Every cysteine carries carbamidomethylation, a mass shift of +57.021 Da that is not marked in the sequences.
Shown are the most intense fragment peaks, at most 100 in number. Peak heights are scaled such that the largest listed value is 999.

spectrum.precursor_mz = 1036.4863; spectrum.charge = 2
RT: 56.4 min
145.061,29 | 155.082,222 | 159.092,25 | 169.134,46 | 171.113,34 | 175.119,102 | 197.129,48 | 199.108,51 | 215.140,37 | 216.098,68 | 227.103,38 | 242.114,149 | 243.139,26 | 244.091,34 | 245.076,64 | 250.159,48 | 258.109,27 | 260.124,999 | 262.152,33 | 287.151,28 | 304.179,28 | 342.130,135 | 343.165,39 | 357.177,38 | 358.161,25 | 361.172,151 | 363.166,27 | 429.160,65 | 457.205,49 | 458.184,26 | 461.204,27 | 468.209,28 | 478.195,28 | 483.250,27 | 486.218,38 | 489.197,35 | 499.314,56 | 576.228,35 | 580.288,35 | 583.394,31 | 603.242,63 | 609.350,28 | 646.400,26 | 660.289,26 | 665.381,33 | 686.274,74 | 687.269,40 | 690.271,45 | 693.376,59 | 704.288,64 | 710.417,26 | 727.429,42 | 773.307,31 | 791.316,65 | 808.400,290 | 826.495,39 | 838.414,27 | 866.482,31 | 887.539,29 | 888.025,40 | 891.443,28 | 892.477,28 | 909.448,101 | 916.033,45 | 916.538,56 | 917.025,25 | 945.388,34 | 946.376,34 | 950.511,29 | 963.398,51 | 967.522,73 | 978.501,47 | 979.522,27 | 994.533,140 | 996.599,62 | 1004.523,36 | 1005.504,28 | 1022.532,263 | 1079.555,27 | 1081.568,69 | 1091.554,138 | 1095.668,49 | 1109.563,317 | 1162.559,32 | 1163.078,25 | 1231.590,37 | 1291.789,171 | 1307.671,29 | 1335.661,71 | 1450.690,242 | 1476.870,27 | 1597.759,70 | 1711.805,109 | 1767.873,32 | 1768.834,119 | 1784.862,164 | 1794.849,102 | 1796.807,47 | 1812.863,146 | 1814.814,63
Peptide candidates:
1) FREFLDTISPEDFNTPGS 0.99
PTMs: none
Formula: C93H134N22O32
Theoretical neutral mass: 2070.9535 Da
Explained intensity: 69%
Species: Frankia alni
Precursor neutral mass: 2070.958 Da
Fragment assignments: y3 (260.124); b9 (1109.563); b6 (808.400); b8 (1022.532); b12 (1450.690); PG internal (155.082); a15 (1784.862); y4 (361.172); y3-H2O (242.114); b15 (1812.863); a8 (994.533); b9-H2O (1091.554); PED internal (342.130); b14 (1711.805); b15-H2O (1794.849); b7 (909.448); b11 (1335.661); b13 (1597.759); a9 (1081.568); NT internal (216.098); SPED internal (429.160); PEDFNT internal (704.288); ED internal (245.076); PEDFN internal (603.242); b5 (693.376); y9 (963.398); TP internal (199.108); y5-H2O (457.205); TI-H2O internal (197.129); y4-H2O (343.165); PE internal (227.103); TI internal (215.140); b8-H2O (1004.523); PEDF internal (489.197); b4 (580.288); TP-CO internal (171.113); y9-NH3 (946.376); y9-H2O (945.388); a5 (665.381); a11 (1307.671); y2-H2O (145.061); DFNT internal (478.195); b7-H2O (891.443); b2 (304.179); b2-NH3 (287.151); b8-NH3 (1005.504); FNT internal (363.166); y5-NH3 (458.184)

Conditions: The material is from Frankia alni ACN14a. Sample details: strain: ACN14a. Peptides were produced with trypsin as the protease. Acquired on Q Exactive.